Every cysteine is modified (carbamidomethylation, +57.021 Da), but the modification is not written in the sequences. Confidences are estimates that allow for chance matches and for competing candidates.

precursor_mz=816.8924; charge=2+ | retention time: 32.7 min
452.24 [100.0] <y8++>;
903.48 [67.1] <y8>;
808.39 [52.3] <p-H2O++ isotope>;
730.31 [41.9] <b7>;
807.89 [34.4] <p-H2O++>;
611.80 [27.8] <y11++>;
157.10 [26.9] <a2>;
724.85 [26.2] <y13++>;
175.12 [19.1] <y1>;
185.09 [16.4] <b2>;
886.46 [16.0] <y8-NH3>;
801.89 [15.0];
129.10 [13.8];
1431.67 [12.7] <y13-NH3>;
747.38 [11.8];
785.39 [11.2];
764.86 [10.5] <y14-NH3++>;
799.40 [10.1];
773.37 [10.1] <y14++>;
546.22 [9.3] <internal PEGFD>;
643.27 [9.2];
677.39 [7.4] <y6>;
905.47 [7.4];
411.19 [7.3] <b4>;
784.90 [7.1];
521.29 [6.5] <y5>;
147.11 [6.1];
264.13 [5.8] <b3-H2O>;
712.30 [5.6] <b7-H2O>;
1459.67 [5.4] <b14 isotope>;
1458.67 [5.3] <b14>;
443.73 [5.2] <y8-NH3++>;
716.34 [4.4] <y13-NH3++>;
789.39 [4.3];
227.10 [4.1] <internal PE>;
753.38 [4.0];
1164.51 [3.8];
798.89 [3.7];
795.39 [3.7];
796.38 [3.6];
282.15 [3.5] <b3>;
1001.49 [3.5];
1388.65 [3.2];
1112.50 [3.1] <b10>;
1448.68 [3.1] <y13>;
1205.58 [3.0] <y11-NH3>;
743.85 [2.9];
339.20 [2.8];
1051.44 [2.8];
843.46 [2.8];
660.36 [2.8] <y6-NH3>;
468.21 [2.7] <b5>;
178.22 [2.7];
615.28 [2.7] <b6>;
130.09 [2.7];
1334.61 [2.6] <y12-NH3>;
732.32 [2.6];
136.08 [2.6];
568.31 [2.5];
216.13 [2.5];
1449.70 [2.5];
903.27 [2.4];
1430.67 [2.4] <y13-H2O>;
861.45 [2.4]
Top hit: SPPEGFDPERFGAAR
Estimated confidence: secure, 99%
Modifications: none; Formula: C72H105N21O23; Stretches of unproven order: P8-E9, F11-A14

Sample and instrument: Recorded for this sample: run type: standard. Precursor fragmentation: HCD. Source: synthetic peptides.